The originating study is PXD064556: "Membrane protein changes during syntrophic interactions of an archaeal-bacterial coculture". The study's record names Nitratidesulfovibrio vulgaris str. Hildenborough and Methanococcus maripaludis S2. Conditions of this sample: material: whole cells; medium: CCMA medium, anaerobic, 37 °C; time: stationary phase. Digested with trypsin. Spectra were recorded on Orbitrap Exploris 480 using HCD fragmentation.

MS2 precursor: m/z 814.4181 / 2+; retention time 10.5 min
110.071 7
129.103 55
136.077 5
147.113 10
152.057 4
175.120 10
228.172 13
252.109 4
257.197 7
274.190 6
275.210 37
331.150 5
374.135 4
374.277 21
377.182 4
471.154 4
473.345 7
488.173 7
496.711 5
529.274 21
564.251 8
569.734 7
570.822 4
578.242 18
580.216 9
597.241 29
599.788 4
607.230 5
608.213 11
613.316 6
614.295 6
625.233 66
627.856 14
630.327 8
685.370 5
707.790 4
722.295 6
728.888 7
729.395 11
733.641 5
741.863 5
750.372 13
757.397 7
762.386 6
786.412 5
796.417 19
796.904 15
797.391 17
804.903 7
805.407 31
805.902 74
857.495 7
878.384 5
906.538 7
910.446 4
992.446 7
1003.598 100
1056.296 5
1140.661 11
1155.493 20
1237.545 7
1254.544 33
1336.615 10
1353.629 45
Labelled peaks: 110.07 (immonium H); 129.10 (y1-18); 136.08 (immonium Y); 147.11 (y1); 228.17 (int(VK)); 252.11 (int(NH)); 257.20 (y2-18); 275.21 (y2); 374.14 (b4); 374.28 (y3); 377.18 (int(VNY)); 471.15 (b5-17); 473.35 (y4); 488.17 (b5); 496.71 (b10(2+)); 569.73 (b11-17(2+)); 570.82 (y10(2+)); 578.24 (b11(2+)); 597.24 (a6); 607.23 (b6-18); 608.21 (b6-17); 625.23 (b6); 627.86 (y11(2+)); 630.33 (int(PGVNYV)); 685.37 (y12(2+)); 722.30 (b7); 728.89 (y13(2+)); 729.40 (y13(2+) 13C); 757.40 (y14(2+)); 805.41 (parent-18(2+)); 805.90 (parent-17(2+)); 878.38 (b9); 906.54 (y8); 1003.60 (y9); 1140.66 (y10); 1155.49 (b11); 1237.55 (b12-17); 1254.54 (b12); 1336.62 (b13-17); 1353.63 (b13)
Peptide call: NGSDNHPGVNYVVKK
Conf.: 99%
Modified residues: none
Precursor mass error: +6.3 ppm
Backbone bonds with an ion: 13 of 14
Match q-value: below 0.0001
Taxon: Methanococcus maripaludis
Precursor neutral mass: 1626.822 Da
Order not fixed by the main ion series: G8-V9